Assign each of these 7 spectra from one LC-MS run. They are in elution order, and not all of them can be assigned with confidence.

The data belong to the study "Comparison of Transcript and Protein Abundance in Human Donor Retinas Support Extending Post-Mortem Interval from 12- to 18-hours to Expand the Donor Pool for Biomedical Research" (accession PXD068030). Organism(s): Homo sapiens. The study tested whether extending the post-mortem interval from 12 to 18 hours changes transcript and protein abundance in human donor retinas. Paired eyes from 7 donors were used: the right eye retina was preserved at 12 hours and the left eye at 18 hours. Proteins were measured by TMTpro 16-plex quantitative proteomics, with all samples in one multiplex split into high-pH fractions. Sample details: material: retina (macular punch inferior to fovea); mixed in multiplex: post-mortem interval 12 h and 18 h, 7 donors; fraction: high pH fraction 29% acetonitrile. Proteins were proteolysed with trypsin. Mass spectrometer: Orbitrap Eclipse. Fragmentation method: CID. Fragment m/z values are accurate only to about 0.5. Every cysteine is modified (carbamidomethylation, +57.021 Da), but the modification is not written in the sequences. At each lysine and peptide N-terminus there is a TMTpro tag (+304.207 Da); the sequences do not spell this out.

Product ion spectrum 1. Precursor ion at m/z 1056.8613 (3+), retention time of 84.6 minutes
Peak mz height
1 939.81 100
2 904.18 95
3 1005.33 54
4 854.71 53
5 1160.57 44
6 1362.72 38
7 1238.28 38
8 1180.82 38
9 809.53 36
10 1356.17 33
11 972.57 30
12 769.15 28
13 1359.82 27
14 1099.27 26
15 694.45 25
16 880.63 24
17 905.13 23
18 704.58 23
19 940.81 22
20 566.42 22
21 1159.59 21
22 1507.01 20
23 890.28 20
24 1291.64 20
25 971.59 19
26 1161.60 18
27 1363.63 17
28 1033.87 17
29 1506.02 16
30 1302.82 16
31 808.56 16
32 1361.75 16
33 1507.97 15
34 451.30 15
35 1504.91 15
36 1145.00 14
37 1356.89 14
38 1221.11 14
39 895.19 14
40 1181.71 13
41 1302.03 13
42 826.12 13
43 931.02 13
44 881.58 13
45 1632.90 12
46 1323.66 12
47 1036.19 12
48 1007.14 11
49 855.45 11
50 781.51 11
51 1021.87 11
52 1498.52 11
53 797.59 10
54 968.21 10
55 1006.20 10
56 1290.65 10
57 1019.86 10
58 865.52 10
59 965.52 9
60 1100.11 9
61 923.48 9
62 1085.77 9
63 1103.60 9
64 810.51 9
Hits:
#1 VTYLVHNFEEGGGVAMGMYN[Deamidated]QDK (0.95)
Calculated monoisotopic mass: 3167.5553 Da; Precursor mass error: +2.1 ppm; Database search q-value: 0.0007; Organism: Homo sapiens; Observed mass: 3167.562 Da
Identified fragments: 939.81 -> b15²⁺; 904.18 -> b14²⁺; 1005.33 -> b16²⁺; 854.71 -> b13²⁺; 1160.57 -> y7; 1362.72 -> y9; 1238.28 -> b20²⁺; 1180.82 -> b19²⁺; 809.53 -> y4; 972.57 -> y5; 769.15 -> b10²⁺; 1359.82 -> b22²⁺; 1099.27 -> b18²⁺; 694.45 -> y3; 880.63 -> b5; 704.58 -> b9²⁺; 566.42 -> y2; 1291.64 -> y8; 1161.60 -> y7 isotope; 1363.63 -> y9 isotope; 1033.87 -> b17²⁺; 451.30 -> y1; 1145.00 -> y18²⁺; 895.19 -> b14-H2O²⁺; 826.12 -> b12²⁺; 1632.90 -> y13 or b12-H2O; 781.51 -> b4; 797.59 -> b11²⁺; 1019.86 -> y16²⁺; 1103.60 -> y6; 810.51 -> y4 isotope

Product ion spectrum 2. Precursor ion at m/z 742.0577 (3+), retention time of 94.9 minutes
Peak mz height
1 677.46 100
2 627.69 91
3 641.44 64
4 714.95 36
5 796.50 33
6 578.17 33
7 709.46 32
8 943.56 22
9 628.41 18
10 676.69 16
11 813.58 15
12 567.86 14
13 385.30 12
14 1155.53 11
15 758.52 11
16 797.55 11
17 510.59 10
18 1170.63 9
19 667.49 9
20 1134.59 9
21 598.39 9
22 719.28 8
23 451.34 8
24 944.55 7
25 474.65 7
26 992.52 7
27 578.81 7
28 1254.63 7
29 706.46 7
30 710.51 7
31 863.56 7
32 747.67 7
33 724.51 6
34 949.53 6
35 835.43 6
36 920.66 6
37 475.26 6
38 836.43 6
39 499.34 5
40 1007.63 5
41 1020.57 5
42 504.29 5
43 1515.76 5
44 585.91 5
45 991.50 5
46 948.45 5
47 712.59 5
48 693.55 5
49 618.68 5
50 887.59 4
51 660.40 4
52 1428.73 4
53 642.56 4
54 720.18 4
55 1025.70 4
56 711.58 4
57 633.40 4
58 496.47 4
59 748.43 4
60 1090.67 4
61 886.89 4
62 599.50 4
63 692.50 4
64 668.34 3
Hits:
#1 ATEN[Deamidated]DIANFFSPLNPIR (0.70)
#2 ATENDIAN[Deamidated]FFSPLNPIR (0.10)
#3 something else (0.20)
Observed mass: 2223.151 Da
Identified fragments for the first candidate: 641.44 -> b9²⁺; 714.95 -> b10²⁺; 796.50 -> y7; 709.46 -> y6; 943.56 -> y8; 567.86 -> b8²⁺; 385.30 -> y3; 758.52 -> b11²⁺; 797.55 -> y7 isotope; 1134.59 -> b8; 944.55 -> y8 isotope; 992.52 -> a7; 710.51 -> y6 isotope; 863.56 -> b13²⁺; 949.53 -> b6; 920.66 -> b14²⁺; 499.34 -> y4; 1020.57 -> b7; 1515.76 -> b11; 1428.73 -> b10; 1025.70 -> b16²⁺; 1090.67 -> y9; 692.50 -> y6-NH3

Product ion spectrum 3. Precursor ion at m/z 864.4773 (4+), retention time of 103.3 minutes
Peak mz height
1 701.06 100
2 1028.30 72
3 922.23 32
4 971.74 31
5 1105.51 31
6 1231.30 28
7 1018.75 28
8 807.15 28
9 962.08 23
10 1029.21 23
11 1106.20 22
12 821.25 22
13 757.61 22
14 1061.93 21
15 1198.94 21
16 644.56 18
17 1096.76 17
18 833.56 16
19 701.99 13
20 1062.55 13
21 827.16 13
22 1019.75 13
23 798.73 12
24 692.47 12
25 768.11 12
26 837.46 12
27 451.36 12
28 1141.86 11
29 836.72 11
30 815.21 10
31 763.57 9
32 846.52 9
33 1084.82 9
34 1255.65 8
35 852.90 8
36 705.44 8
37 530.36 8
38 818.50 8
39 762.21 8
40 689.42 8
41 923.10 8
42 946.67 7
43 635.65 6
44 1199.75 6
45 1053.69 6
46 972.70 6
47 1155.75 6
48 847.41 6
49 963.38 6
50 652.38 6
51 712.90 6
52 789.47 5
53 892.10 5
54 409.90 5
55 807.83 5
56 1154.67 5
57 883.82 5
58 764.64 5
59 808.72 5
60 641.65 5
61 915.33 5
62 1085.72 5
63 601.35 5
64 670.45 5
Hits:
#1 IDGVEQLNNILVIGM[Oxidation]TNRPDLIDEALLR (0.99)
Calculated monoisotopic mass: 3453.8826 Da; Precursor mass error: -0.7 ppm; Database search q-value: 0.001; Organism: Homo sapiens; Observed mass: 3453.880 Da
Identified fragments: 701.06 -> b10²⁺; 1028.30 -> y18²⁺; 922.23 -> y16²⁺; 971.74 -> y17²⁺; 807.15 -> b12²⁺; 757.61 -> b11²⁺; 1198.94 -> y21²⁺; 1141.86 -> y20²⁺; 763.57 -> y13²⁺; 1084.82 -> y19²⁺; 1255.65 -> y22²⁺; 818.50 -> b5; 689.42 -> b4; 946.67 -> b6; 1155.75 -> b8-H2O; 712.90 -> y12²⁺; 892.10 -> b14²⁺; 1154.67 -> y10; 601.35 -> y5

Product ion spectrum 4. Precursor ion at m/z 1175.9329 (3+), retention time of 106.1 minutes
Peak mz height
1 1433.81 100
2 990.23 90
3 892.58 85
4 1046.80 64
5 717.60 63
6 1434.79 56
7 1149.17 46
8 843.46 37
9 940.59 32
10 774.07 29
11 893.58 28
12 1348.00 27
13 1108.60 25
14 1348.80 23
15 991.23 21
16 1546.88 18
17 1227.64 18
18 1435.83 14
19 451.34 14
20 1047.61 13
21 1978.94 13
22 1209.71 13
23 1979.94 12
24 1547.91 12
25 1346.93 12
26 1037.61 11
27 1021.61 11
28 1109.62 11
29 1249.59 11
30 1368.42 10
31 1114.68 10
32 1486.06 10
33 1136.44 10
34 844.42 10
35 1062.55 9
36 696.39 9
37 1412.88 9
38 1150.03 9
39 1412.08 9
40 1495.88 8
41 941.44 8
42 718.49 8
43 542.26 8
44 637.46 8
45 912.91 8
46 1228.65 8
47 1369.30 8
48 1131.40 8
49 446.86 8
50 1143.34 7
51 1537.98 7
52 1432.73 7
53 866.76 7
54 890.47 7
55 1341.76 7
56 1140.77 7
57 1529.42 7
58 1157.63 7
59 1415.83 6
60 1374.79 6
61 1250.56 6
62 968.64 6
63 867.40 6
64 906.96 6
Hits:
#1 EVYM[Oxidation]PSSIFQDDFVIPDISEPGTWK at M+1 (0.99)
Calculated monoisotopic mass: 3523.7718 Da; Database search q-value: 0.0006; Observed mass: 3524.777 Da (M+1 peak)
Identified fragments: 1433.81 -> y10; 990.23 -> b14²⁺; 892.58 -> y5; 1046.80 -> b15²⁺; 717.60 -> y10²⁺; 1434.79 -> y10 isotope; 1149.17 -> y17²⁺; 843.46 -> b4; 940.59 -> b13²⁺ or b5; 774.07 -> y11²⁺; 893.58 -> y5 isotope; 1108.60 -> y7; 1546.88 -> y11; 1227.64 -> b8; 451.34 -> y1; 1978.94 -> b14; 1979.94 -> b14 isotope; 1547.91 -> y11 isotope; 1037.61 -> b15-H2O²⁺; 1021.61 -> y6; 1109.62 -> y7 isotope; 1249.59 -> y19²⁺; 1114.68 -> b7; 844.42 -> b4 isotope; 696.39 -> b3; 637.46 -> y2; 1228.65 -> b8 isotope; 446.86 -> y5²⁺; 1341.76 -> y21²⁺; 1140.77 -> y17-H2O²⁺; 1415.83 -> y10-H2O; 1374.79 -> b9; 867.40 -> b12²⁺

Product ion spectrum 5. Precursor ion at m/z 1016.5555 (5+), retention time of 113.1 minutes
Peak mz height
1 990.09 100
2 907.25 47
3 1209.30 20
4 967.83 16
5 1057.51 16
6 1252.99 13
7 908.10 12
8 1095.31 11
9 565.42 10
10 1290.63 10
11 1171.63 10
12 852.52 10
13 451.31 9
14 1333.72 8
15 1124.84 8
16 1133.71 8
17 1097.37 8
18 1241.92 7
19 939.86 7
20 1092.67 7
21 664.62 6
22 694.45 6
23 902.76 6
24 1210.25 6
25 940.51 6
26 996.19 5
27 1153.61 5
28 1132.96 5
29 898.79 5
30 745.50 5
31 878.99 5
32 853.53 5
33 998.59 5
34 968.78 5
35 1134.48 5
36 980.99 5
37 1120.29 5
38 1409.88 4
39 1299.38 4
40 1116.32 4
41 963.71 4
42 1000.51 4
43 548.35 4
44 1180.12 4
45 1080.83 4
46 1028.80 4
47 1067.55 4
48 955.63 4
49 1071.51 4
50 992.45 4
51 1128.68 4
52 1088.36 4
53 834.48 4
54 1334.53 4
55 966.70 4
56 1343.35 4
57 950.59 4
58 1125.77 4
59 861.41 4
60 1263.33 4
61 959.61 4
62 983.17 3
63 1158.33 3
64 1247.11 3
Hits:
#1 AVDHIN[Deamidated]STIAPALISSGLSVVEQEKLDNLMLELDGTENK at M+1 (0.70)
#2 AVDHINSTIAPALISSGLSVVEQEKLDN[Deamidated]LMLELDGTENK at M+1 (0.15)
#3 something else (0.15)
Organism: Homo sapiens; Observed mass: 5077.741 Da (M+1 peak)
Identified fragments for the first candidate: 1209.30 -> b29³⁺; 1057.51 -> b25³⁺; 1252.99 -> b30³⁺; 1095.31 -> b26³⁺; 565.42 -> y2; 1290.63 -> b31³⁺; 1171.63 -> b28³⁺ or y15²⁺; 852.52 -> y5; 451.31 -> y1; 1333.72 -> b32³⁺; 694.45 -> y3; 853.53 -> y5 isotope; 548.35 -> y2-NH3; 955.63 -> b6; 834.48 -> y5-H2O

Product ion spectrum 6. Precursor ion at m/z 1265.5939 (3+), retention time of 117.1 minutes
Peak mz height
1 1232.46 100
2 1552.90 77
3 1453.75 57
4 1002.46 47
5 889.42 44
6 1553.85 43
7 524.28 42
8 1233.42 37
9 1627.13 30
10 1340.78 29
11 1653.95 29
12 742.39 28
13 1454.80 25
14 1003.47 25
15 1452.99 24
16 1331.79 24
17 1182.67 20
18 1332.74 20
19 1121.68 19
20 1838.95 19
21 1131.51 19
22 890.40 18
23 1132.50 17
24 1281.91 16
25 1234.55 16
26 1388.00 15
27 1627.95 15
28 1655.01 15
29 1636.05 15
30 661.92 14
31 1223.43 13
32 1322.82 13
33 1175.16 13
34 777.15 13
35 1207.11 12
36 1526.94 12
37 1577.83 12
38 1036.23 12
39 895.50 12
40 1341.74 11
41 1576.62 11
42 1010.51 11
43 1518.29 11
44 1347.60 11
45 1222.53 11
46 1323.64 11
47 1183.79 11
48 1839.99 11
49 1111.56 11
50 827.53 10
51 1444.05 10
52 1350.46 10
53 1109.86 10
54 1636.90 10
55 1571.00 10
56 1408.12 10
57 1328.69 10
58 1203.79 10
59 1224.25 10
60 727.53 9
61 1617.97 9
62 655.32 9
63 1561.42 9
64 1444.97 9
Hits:
#1 SNLFEDATSALVTGQSYENMVTEIM[Oxidation]SMGYER at M+1 (0.95)
Calculated monoisotopic mass: 3792.7493 Da; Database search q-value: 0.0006; Organism: Homo sapiens; Observed mass: 3793.760 Da (M+1 peak)
Identified fragments: 1232.46 -> y10 or b20²⁺; 1552.90 -> b12; 1002.46 -> y8; 889.42 -> y7; 1553.85 -> b12 isotope; 524.28 -> y4; 1627.13 -> b27-H2O²⁺; 1340.78 -> b10; 1653.95 -> b13; 742.39 -> y6; 1003.47 -> y8 isotope; 1331.79 -> y11; 1182.67 -> b8; 1332.74 -> y11 isotope; 1121.68 -> y19²⁺; 1838.95 -> b15; 1131.51 -> y9; 890.40 -> y7 isotope; 1281.91 -> b21²⁺; 1655.01 -> b13 isotope; 777.15 -> b12²⁺; 1526.94 -> b25²⁺; 1036.23 -> b17-H2O²⁺; 895.50 -> b5; 1341.74 -> b10 isotope; 1576.62 -> y13; 1010.51 -> b6; 1183.79 -> b8 isotope; 1839.99 -> b15 isotope; 1109.86 -> b18²⁺; 655.32 -> y5; 1561.42 -> b26-H2O²⁺

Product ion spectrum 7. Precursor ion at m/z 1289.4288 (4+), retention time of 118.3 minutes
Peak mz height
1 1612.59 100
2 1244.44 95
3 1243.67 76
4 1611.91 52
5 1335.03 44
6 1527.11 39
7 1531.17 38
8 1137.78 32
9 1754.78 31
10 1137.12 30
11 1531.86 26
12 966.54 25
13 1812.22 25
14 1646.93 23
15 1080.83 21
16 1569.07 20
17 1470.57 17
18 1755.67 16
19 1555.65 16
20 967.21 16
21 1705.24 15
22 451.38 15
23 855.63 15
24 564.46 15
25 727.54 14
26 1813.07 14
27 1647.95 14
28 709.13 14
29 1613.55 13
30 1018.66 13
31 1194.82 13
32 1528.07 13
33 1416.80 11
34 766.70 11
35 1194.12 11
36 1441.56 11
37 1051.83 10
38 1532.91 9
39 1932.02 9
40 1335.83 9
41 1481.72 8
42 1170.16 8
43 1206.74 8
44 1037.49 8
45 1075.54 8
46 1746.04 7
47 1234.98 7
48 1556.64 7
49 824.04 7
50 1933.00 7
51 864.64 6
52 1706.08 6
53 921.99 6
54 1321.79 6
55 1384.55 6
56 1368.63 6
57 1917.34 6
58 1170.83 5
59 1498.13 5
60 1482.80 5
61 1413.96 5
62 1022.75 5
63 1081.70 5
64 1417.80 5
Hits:
#1 VVHQDVAFTDPTLDSTEINVPQDILGIWVDPIDSTYQYIK at M+1 (0.95)
Calculated monoisotopic mass: 5152.6782 Da; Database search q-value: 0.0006; Organism: Homo sapiens; Observed mass: 5153.686 Da (M+1 peak)
Identified fragments: 1243.67 -> b20²⁺; 1611.91 -> b27²⁺; 1335.03 -> y20²⁺; 1527.11 -> b25²⁺; 1754.78 -> b29²⁺; 1137.12 -> b18²⁺; 1531.86 -> y10; 966.54 -> y13²⁺; 1812.22 -> b30²⁺ or y29-H2O²⁺; 1646.93 -> y11; 1080.83 -> b17²⁺; 1470.57 -> b24²⁺; 1555.65 -> b26²⁺; 451.38 -> y1; 855.63 -> y4; 564.46 -> y2; 727.54 -> y3; 1647.95 -> y11 isotope; 709.13 -> b10²⁺; 1018.66 -> y5; 1416.80 -> b10; 766.70 -> y10²⁺; 1194.12 -> b19²⁺; 1441.56 -> y22²⁺; 1051.83 -> y15²⁺; 1532.91 -> y10 isotope; 1932.02 -> y13; 1206.74 -> y7; 1746.04 -> y12; 824.04 -> y11²⁺; 1933.00 -> y13 isotope; 921.99 -> b14²⁺; 1321.79 -> y8; 1384.55 -> y21²⁺; 1917.34 -> b32²⁺; 1498.13 -> y23²⁺; 1413.96 -> b23²⁺